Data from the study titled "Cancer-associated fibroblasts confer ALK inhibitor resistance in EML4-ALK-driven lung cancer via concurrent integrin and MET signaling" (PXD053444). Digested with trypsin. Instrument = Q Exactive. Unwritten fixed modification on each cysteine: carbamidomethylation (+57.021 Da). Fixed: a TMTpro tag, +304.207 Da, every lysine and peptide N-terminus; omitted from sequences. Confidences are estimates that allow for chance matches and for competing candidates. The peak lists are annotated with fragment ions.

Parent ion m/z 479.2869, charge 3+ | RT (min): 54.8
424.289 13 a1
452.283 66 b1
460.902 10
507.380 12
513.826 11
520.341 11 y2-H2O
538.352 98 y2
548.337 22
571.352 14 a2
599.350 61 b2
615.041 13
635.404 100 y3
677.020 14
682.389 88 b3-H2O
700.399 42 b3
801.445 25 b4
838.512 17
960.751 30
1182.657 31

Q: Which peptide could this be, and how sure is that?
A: FFTTPSK
Est. probability: 99%

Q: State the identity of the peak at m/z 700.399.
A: mz=700.399; ion=b3; description=the first 3 residues (FFT), charge 1+